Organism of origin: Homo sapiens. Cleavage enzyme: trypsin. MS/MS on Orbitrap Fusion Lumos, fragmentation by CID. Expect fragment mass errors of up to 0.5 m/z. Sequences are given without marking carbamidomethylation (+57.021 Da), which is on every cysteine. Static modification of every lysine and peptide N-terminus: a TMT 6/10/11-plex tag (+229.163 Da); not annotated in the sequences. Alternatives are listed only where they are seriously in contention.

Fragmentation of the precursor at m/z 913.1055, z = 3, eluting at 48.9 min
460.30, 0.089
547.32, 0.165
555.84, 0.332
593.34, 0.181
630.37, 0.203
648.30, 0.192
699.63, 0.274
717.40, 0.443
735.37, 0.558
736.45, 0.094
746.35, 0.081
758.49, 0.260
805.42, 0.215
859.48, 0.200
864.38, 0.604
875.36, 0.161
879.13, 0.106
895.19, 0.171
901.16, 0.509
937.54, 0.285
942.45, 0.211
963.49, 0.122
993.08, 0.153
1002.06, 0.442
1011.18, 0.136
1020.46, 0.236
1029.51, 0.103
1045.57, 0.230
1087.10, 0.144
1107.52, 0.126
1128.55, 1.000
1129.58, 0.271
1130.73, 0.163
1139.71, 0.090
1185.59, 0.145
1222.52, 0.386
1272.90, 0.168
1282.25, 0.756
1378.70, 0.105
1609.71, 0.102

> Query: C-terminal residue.
Arginine, i.e. R.

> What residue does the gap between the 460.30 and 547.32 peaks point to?
Gap of 87.02 observed, consistent with residue mass 87.03 for serine (S).

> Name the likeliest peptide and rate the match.
SANQSPQSVGSSGVDSGVESTSDGLR
Confidence: 0.99

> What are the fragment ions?
b9 = 1128.55, b25^2 = 1282.25, y8 = 864.38, y7 = 735.37, b5 = 717.40, b19^2 = 1002.06, y12 = 1222.52, b18^2 = 937.54, b9 iso1 = 1129.58, b14^2 = 758.49, y10 = 1020.46, b20^2 or y22-18^2 = 1045.57, y17^2 = 805.42, b7 = 942.45, b4 = 630.37, b16^2 = 859.48, y6 = 648.30, b10^2 = 593.34, y5 = 547.32, b19-18^2 = 993.08, b10 = 1185.59, b21-18^2 = 1087.10, y21^2 = 1011.18, y11 = 1107.52, y9 = 963.49, b17-18^2 = 879.13, y14 = 1378.70, b8 = 1029.51, y17 = 1609.71, y7 iso1 = 736.45, b22^2 = 1139.71, y4 = 460.30

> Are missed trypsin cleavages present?
Zero.